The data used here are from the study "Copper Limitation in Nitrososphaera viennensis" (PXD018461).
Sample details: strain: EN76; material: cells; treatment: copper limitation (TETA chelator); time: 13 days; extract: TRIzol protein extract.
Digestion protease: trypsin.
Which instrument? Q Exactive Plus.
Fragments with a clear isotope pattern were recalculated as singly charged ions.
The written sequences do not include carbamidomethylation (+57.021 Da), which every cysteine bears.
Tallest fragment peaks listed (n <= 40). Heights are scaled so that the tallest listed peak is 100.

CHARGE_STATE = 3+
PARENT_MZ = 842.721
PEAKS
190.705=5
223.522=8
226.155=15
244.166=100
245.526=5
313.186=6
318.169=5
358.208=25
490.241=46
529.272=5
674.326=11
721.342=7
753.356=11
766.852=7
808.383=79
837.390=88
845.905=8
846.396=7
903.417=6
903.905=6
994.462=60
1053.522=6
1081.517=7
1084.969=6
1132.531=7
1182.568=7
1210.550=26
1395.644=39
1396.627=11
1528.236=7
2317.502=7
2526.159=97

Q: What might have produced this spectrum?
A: AFRDPSYPFEQGHWSAYENPK
How sure: 0.99

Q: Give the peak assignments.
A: 244.17 y2, 358.21 y3, 721.34 y6, 808.38 y7, 994.46 y8, 490.24 b4, 674.33 b6, 837.39 b7, 1081.52 b9, 1210.55 b10, 1395.64 b12, 766.85 b13 2+, 903.42 b15 2+, 1084.97 b18 2+, 226.16 y2-H2O, 1053.52 a9, 2526.16 parent

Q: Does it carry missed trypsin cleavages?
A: 1, after R3.

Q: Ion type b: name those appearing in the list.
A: b4, b6, b7, b9, b10, b12, b13, b15 and b18.

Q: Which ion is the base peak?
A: The peak at m/z 244.166 belongs to y2, i.e. the last 2 residues (PK), charge 1+.